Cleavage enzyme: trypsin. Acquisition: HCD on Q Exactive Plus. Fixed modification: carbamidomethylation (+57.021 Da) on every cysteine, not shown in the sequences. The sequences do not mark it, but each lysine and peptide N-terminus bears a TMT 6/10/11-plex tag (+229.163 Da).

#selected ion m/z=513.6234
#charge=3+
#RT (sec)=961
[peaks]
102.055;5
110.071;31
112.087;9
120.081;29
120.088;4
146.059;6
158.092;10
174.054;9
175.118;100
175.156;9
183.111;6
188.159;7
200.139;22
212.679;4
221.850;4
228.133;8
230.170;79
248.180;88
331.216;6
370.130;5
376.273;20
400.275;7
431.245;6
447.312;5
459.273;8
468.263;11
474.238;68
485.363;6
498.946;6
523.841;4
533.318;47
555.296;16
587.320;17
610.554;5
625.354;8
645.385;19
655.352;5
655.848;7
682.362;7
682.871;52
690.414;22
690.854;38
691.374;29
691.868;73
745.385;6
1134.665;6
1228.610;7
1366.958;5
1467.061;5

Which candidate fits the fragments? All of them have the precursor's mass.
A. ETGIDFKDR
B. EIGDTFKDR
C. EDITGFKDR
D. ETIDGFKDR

Selected: C, EDITGFKDR. b and y ion matches: 4 for A, 4 for B, 7 for C and 4 for D.

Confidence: 0.95
Annotated peaks:
mz,ion
175.118,y1
533.318,y7^2
474.238,b2
587.320,b3
745.385,b5
625.354,b7^2
682.871,b8^2
158.092,y1-NH3
468.263,y6-NH3^2
331.216,a1
102.055,immonium E
112.087,immonium R-NH3
120.081,immonium F
230.170,intact tag